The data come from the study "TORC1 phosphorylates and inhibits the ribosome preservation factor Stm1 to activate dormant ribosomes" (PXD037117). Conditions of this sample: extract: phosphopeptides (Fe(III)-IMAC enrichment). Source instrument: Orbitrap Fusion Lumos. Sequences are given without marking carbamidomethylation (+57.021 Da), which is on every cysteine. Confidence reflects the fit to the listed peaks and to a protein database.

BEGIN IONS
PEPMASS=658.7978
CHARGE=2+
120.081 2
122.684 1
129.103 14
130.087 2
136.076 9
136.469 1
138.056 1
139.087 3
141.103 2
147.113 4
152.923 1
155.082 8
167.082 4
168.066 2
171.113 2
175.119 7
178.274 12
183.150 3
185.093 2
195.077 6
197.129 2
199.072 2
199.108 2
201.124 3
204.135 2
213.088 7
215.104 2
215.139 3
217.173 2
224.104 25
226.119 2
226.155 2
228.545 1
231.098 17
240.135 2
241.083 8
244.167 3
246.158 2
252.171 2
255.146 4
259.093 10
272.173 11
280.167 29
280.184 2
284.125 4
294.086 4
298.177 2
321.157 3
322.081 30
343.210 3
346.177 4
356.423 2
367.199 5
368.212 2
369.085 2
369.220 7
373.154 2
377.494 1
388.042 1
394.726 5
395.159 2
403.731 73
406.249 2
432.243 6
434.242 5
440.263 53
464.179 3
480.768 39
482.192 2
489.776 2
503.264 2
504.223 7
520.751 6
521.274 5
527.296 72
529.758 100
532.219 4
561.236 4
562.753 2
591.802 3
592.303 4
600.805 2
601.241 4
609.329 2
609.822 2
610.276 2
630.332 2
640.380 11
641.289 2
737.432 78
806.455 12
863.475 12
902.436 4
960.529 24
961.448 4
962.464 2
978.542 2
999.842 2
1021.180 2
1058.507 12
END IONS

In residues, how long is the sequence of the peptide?
12 residues.

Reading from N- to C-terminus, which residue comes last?
R, arginine.

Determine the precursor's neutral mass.
From (m/z − 1.00728) × 2 we get 1315.581 Da.

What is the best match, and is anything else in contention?
EEPGS(+79.97)PLSPAPR
Estimated confidence: high
Also possible: n/a

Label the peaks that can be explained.
155.08 is int. PG; 167.08 is int. SP-H2O; 175.12 is y1+; 185.09 is int. SP; 201.12 is int. LS; 231.10 is a2+; 241.08 is b2-H2O+; 255.15 is y2-NH3+; 259.09 is b2+; 272.17 is y2+; 280.17 is int. PLS-H2O; 284.13 is int. EPG; 298.18 is int. PLS; 322.08 is int. PGS(+79.97); 343.21 is y3+; 369.22 is y7++; 395.16 is b4-H2O+; 403.73 is y8-H3PO4++; 432.24 is y9-H3PO4++; 440.26 is y4+; 480.77 is y10-H3PO4++; 482.19 is b5-H3PO4+; 520.75 is y10-H2O++; 527.30 is y5+; 529.76 is y10++; 532.22 is int. PGS(+79.97)PL; 640.38 is y6+; 737.43 is y7+; 806.46 is y8-H3PO4+; 863.48 is y9-H3PO4+; 960.53 is y10-H3PO4+; 961.45 is y9+; 962.46 is y9+ 13C; 1058.51 is y10+

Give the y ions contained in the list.
y1, y2, y3, y4, y5, y6, y7, y9 and y10.

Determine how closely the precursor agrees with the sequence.
Theoretical m/z = 658.7977, thus error = +0.1 ppm.